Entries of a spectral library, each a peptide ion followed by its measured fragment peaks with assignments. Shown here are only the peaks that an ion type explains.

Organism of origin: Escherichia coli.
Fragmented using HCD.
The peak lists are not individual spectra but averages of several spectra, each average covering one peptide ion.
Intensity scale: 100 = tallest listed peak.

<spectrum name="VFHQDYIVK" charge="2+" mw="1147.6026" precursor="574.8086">
<mzs>84.081 86.097 110.072 120.081 129.102 130.086 136.075 147.113 219.149 246.182 266.125 285.134 384.202 407.156 451.740 544.214 765.414 790.349 902.471</mzs>
<intensities>57 86 90 63 88 58 20 100 43 43 17 21 25 14 20 17 26 30 23</intensities>
<assignment>"imm. K-NH3" "imm. L/I" "imm. H" "imm. F" "y1-H2O+" "y1-NH3+" "imm. Y" "y1+" "a2+" "y2+" "internal HQ" "internal FH" "b3+" "internal QDY" "y7++" "internal HQDY" "y6+" "b6+" "y7+"</assignment>
</spectrum>
Conf.: 0.99

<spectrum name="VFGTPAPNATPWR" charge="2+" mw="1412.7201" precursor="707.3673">
<mzs>120.081 159.077 175.119 205.099 219.150 247.145 288.134 304.166 306.145 387.203 405.214 421.220 441.225 458.251 505.264 559.299 575.294 630.336 744.378 841.432 912.469 1009.522 1149.582 1167.591</mzs>
<intensities>22 6 9 5 39 27 4 15 5 4 5 23 4 10 5 4 4 4 4 41 10 100 4 23</intensities>
<assignment>"imm. F" "internal GT" "y1+" "internal FG" "a2+" "b2+" "internal FGT-H2O" "b3+" "internal FGT" "b4-H2O+" "b4+" "y7++" "y3-NH3+" "y3+" "y9++" "y4+" "y11-H2O++" "y5+" "y6+" "y7+" "y8+" "y9+" "y11-H2O+" "y11+"</assignment>
</spectrum>
Conf.: 0.99

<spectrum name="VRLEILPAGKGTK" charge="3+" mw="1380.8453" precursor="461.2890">
<mzs>129.103 141.103 147.114 169.099 305.185 320.695 329.700 354.217 490.302 498.307 512.286 561.340 583.397 611.392 640.384 658.393 696.482 724.477</mzs>
<intensities>26 7 5 6 6 9 50 9 16 54 5 23 12 100 9 83 14 33</intensities>
<assignment>"y1-H2O+" "internal PA-CO" "y1+" "internal PA" "y3+" "y7-H2O++" "y7++" "internal PAGK" "y5+" "b4+" "internal PAGKGT" "y6+" "a5+" "b5+" "y7-H2O+" "y7+" "a6+" "b6+"</assignment>
</spectrum>
Conf.: 0.99

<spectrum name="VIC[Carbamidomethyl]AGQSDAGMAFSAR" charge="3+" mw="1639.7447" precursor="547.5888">
<mzs>120.081 133.043 158.092 161.074 175.119 185.165 189.069 204.080 213.160 232.075 333.187 373.191 417.155 480.256 551.293 590.266 682.332 739.354 810.391 959.428</mzs>
<intensities>41 10 11 9 47 41 10 8 16 11 32 15 9 74 100 14 17 44 16 9</intensities>
<assignment>"imm. F" "imm. C(cam)" "y1-NH3+" "internal GM-CO" "y1+" "a2+" "internal GM" "internal C[Carbamidomethyl]A-CO" "b2+" "internal C[Carbamidomethyl]A" "y3+" "b3+" "internal C[Carbamidomethyl]AGQ" "y4+" "y5+" "y12-H2O++" "y6+" "y7+" "y8+" "b10+"</assignment>
</spectrum>
Conf.: 0.99